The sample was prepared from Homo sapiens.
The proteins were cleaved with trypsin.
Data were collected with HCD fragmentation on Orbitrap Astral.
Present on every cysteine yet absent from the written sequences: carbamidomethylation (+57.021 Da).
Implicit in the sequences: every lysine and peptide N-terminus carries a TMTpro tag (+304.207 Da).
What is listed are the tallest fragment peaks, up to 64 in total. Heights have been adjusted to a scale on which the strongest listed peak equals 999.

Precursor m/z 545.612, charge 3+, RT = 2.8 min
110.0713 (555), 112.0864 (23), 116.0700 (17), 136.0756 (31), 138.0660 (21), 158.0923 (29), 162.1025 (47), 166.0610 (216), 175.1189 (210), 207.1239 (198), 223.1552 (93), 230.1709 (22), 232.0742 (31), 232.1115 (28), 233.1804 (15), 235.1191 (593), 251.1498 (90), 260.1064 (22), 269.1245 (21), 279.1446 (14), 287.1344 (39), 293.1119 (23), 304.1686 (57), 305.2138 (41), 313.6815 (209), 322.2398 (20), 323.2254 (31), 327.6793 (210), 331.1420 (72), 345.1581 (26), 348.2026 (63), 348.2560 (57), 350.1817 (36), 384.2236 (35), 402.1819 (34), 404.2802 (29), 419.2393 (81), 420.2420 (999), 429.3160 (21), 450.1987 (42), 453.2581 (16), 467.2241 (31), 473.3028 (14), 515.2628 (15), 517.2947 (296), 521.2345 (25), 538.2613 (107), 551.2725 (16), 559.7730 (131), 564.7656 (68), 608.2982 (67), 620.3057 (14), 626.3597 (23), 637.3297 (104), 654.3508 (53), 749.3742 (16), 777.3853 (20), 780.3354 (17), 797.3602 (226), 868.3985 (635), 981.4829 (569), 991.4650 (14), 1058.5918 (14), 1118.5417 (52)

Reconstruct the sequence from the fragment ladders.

At charge 3+, a precursor m/z of 545.612 gives a neutral mass of 1633.814 Da.

The y series goes from the C-terminus, and its starting value is water plus a proton (19.018):
y1 175.1189: +156.1011 = R
y3 467.2241: +292.1052 = tentatively E + Y, order unknown
y4 538.2613: +71.0372 = A
y5 637.3297: +99.0684 = V
y6 797.3602: +160.0305 = C(+57.02)
y7 868.3985: +71.0383 = A
y8 981.4829: +113.0844 = L/I
y9 1118.5417: +137.0588 = H
MH+ - last y ion: 516.28 = tentatively D + P, after taking off the terminal +304.21, order unknown

We read the b series from the N-terminus, starting from a proton (1.007):
b1 420.2420: +419.2347 = D with the terminal +304.21
b2 517.2947: +97.0527 = P
b3 654.3508: +137.0561 = H

So far the sequence reads DPHLACVA{292.1052}R, with masses in place of the unread parts. L stands for leucine or isoleucine, which have the same mass.

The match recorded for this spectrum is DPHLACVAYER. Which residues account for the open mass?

292.1052: YE, 292.106 by calculation
Its calculated mass is 1633.821 Da, and the precursor gives 1633.814.

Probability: 99%
Peak assignments: imm(H) = 110.0713, imm(R-NH3) = 112.0864, imm(Y) = 136.0756, y1-NH3 = 158.0923, y1 = 175.1189, internal PH-CO = 207.1239, internal HL-CO = 223.1552, internal AC = 232.0742, internal CV-CO = 232.1115, internal PH = 235.1191, internal HL = 251.1498, internal CV = 260.1064, y2-NH3 = 287.1344, internal YE = 293.1119, intact tag = 305.2138, b3^2+ = 327.6793, internal ACV = 331.1420, internal LAC = 345.1581, internal PHL = 348.2026, b4^2+ = 384.2236, internal ACVA = 402.1819, internal PHLA = 419.2393, b1 = 420.2420, y3-NH3 = 450.1987, y3 = 467.2241, b2 = 517.2947, y4-NH3 = 521.2345, y4 = 538.2613, y9^2+ = 559.7730, y10^2+ = 608.2982, y5-NH3 = 620.3057, a3 = 626.3597, y5 = 637.3297, b3 = 654.3508, y6-NH3 = 780.3354, y6 = 797.3602, y7 = 868.3985, y8 = 981.4829, y9 = 1118.5417